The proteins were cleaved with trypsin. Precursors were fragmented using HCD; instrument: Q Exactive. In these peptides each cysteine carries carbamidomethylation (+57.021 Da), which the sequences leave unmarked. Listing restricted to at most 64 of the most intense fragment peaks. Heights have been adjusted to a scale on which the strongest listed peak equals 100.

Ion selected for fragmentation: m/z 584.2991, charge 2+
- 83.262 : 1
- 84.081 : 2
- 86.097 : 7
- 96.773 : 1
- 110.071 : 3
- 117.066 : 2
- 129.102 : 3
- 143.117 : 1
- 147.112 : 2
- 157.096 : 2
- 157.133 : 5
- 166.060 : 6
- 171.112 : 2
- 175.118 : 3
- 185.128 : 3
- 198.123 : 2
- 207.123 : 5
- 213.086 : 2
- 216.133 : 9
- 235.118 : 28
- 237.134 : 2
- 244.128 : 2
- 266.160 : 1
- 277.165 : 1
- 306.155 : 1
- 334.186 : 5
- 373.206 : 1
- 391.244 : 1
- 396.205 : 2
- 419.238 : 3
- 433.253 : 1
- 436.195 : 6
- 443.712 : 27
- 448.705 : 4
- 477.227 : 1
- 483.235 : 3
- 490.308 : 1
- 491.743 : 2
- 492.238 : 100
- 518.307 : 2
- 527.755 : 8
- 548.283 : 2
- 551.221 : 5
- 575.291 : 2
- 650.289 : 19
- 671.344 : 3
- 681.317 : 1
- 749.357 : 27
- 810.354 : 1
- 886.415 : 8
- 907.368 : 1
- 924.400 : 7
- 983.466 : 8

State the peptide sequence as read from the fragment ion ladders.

Precursor m/z = 584.2991, charge = 2+, neutral mass = 1166.584 Da.

y ladder (C-terminus first), start = water + proton (19.018):
y1 175.118: +156.100 = R
y3 436.195: +261.077 = a gap, perhaps C(+57.02) + T, or M(+15.99) + N
y4 551.221: +115.026 = D
y5 650.289: +99.068 = V
y6 749.357: +99.068 = V
y7 886.415: +137.058 = H
y8 983.466: +97.051 = P
From the final y ion to the whole peptide (MH+): 184.12 = a gap, perhaps A + L/I

b ladder (N-terminus first), start = proton (1.007):
b2 185.128: +184.121 = a gap, perhaps A + L/I
b4 419.238: +234.110 = a gap, perhaps A + Y, or F + S, or H + P
b5 518.307: +99.069 = V

That gives <gap 184.121>PHVVD<gap 261.077>R; these steps do not settle the rest.

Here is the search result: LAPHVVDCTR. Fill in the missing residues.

184.121 Da is LA, whose residues add up to 184.121.
261.077 Da is C[+57.0215]T, whose residues add up to 261.078.
Peptide mass: 1166.587 Da (calculated).

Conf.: 0.99
Annotation:
* 86.097 = imm L/I
* 110.071 = imm H
* 157.133 = a2
* 175.118 = y1
* 185.128 = b2
* 207.123 = internal PH-CO
* 235.118 = internal PH
* 237.134 = internal HV
* 306.155 = internal APH
* 334.186 = internal PHV
* 391.244 = a4
* 419.238 = b4
* 433.253 = internal PHVV
* 436.195 = y3
* 443.712 = y7++
* 483.235 = y8-H2O++
* 490.308 = a5
* 492.238 = y8++
* 518.307 = b5
* 527.755 = y9++
* 548.283 = internal PHVVD
* 551.221 = y4
* 575.291 = precursor-H2O++
* 650.289 = y5
* 749.357 = y6
* 886.415 = y7
* 983.466 = y8